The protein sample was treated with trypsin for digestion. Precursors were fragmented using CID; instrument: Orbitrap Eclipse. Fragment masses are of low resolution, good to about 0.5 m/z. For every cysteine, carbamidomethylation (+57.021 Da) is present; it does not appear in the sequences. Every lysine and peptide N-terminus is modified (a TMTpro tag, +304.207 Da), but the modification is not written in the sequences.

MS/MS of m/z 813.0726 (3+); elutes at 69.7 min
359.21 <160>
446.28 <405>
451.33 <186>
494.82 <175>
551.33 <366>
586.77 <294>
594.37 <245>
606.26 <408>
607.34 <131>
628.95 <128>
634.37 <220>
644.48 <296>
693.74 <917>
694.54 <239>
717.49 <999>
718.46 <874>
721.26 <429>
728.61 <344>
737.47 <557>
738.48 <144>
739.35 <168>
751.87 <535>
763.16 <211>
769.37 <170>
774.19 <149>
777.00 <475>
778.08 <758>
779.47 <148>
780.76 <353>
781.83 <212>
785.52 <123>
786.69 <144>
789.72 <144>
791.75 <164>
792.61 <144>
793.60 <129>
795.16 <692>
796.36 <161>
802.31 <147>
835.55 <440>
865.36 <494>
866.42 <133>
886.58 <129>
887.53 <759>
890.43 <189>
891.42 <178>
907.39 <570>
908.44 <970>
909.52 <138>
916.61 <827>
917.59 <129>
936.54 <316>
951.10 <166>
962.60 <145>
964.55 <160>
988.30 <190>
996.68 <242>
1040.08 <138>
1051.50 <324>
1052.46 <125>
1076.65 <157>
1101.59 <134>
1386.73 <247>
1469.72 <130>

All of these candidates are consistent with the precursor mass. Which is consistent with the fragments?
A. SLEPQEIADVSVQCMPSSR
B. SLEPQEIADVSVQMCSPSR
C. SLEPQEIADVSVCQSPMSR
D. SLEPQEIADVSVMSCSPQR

The answer is SLEPQEIADVSVQMCSPSR, option B. Matched b and y ions by option: 10 for A, 12 for B, 8 for C and 8 for D.

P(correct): 99%
Identified fragments: y3 = 359.21, y4 = 446.28, b6 2+ = 494.82, y5 = 606.26, y5 13C = 607.34, b3 = 634.37, b9 2+ = 644.48, b10 2+ = 693.74, b11-H2O 2+ = 728.61, b11 2+ = 737.47, b12-H2O 2+ = 778.08, y7 = 865.36, y7 13C = 866.42, b14-H2O 2+ = 907.39, b14 2+ = 916.61, y8 = 964.55, b15 2+ = 996.68, b16 2+ = 1040.08, y9 = 1051.50, y9 13C = 1052.46, b7 = 1101.59, b10 = 1386.73